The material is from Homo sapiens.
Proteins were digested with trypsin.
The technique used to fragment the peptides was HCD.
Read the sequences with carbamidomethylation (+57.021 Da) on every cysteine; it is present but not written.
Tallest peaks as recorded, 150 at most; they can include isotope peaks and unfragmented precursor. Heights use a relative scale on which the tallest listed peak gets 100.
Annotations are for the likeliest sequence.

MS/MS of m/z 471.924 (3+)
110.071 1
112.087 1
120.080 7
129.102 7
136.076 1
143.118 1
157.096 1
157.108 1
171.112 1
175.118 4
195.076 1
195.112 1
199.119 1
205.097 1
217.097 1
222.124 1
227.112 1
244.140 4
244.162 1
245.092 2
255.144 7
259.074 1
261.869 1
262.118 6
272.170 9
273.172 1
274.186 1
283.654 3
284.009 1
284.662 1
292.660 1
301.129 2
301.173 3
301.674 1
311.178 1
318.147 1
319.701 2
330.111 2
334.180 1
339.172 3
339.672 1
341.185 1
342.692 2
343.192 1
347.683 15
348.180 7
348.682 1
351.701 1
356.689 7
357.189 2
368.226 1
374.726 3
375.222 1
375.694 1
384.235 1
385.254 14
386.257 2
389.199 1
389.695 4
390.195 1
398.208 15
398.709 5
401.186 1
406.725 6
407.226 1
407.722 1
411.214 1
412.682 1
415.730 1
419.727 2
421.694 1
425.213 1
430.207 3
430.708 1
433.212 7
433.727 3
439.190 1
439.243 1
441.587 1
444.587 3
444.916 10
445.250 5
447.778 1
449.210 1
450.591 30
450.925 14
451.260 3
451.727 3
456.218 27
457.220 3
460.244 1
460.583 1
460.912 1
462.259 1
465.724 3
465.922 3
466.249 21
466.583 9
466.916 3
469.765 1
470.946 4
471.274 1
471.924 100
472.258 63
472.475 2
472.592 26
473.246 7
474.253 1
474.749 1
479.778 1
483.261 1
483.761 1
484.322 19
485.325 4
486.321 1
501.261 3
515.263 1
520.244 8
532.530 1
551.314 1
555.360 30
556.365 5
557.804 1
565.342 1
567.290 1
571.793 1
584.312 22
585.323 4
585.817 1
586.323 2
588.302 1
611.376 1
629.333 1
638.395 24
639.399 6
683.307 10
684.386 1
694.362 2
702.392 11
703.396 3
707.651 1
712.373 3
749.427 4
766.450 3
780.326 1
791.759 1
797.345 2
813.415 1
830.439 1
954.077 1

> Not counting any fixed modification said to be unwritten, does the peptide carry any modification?
Yes. Reportable: oxidation on M7.

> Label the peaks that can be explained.
175.118 y1 +R, 272.170 y2 +P, 385.254 y3 +L, 484.322 y4 +V, 555.360 y5 +A, 702.392 y6 +M(ox), 351.701 y6^2+, 415.730 y7^2+ +Q, 479.778 y8^2+ +K, 585.817 y10^2+ +PD, 629.333 y11^2+ +S, 244.140 b2 +RS, 456.218 b4 +PD, 584.312 b5 +K, 292.660 b5^2+, 712.373 b6 +Q, 356.689 b6^2+, 430.207 b7^2+ +M(ox), 465.724 b8^2+ +A, 515.263 b9^2+ +V, 157.108 y1-18, 255.144 y2-17, 368.226 y3-17, 638.395 y6-64, 319.701 y6-64^2+, 766.450 y7-64, 447.778 y8-64^2+, 227.112 b2-17, 439.190 b4-17, 567.290 b5-17, 283.654 b5-18^2+, 694.362 b6-18, 347.683 b6-18^2+, 421.694 b7-17^2+, 450.591 prec-64^3+, 465.922 prec-18^3+, 466.249 prec-17^3+, 471.924 prec^3+, 143.118 int(AV-28), 171.112 int(AV), 318.147 int(M(ox)AV), 112.087 imm. R-17, 273.172 y2 M+1, 357.189 b6^2+ M+1, 386.257 y3 M+1, 430.708 b7^2+ M+1, 450.925 prec-64^3+ M+1, 451.260 prec-64^3+ M+2, 457.220 b4 M+1, 466.583 prec-17^3+ M+1, 466.916 prec-17^3+ M+2, 472.258 prec^3+ M+1, 472.592 prec^3+ M+2, 485.325 y4 M+1, 556.365 y5 M+1, 639.399 y6-64 M+1, 703.396 y6 M+1

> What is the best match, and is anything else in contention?
RSPDKQM(ox)AVLPR
Estimated confidence: 0.99
Competing matches: none close

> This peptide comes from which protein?
Glial cell line-derived neurotrophic factor (GDNF, P39905), residues 77 to 88.

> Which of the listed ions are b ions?
b2, b4, b5, b6, b7, b8 and b9.